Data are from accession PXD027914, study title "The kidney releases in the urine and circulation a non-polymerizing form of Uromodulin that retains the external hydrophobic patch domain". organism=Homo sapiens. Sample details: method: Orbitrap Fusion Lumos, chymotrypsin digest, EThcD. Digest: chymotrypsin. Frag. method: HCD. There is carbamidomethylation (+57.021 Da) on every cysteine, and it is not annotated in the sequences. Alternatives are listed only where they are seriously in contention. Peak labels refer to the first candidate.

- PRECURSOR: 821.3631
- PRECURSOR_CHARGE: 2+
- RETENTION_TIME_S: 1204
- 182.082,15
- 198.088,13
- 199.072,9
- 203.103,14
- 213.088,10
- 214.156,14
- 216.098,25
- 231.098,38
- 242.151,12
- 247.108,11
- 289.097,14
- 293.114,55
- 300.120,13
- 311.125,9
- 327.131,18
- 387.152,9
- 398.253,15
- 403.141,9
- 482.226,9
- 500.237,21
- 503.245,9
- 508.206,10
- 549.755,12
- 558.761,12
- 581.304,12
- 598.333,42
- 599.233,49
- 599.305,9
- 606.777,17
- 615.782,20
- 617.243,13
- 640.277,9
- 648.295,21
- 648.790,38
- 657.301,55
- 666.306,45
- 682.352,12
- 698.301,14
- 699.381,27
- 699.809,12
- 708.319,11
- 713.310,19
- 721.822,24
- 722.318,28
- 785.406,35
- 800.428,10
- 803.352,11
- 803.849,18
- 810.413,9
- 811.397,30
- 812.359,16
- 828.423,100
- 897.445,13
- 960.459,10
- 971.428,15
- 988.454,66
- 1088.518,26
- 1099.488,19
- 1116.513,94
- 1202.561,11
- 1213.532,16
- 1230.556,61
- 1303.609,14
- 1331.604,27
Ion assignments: y1 +Y = 182.082; y2 +E = 311.125; b2 +QI = 242.151; b3 +R = 398.253; b5 +AE = 598.333; b6 +T = 699.381; b7 +E = 828.423; b8 +C = 988.454; b9 +Q = 1116.513; b9^2 = 558.761; b10 +N = 1230.556; b10^2 = 615.782; b11 +T = 1331.604; b11^2 = 666.306; y2-18 = 293.114; y4-18 = 508.206; b5-17 = 581.304; b6-17 = 682.352; b7-18 = 810.413; b7-17 = 811.397; b8-17 = 971.428; b9-17 = 1099.488; b9-18^2 = 549.755; b10-17 = 1213.532; b10-18^2 = 606.777; b11-18^2 = 657.301; b12-18^2 = 721.822; b12-17^2 = 722.318; a2 = 214.156; a7 = 800.428; a8 = 960.459; a9 = 1088.518; a10 = 1202.561; a11 = 1303.609; precursor-18^2 = 812.359; int. NT-18 = 198.088; int. ET-28 = 203.103; int. ET-18 = 213.088; int. NT = 216.098; int. ET = 231.098; int. CQ = 289.097; int. CQN = 403.141
Peptide: QIRAETECQNTEY (0.99)
Modified residues: only the fixed ones
Calculated mass: 1640.7100 Da
Error: +1.0 ppm
Intensity explained: 74%
Bond coverage: 10 of 12
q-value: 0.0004
Protein match: Keratin, type I cytoskeletal 10 (KRT10, P13645)
Location: 420-432
Species: Homo sapiens
Cleavage: one end was not made by the enzyme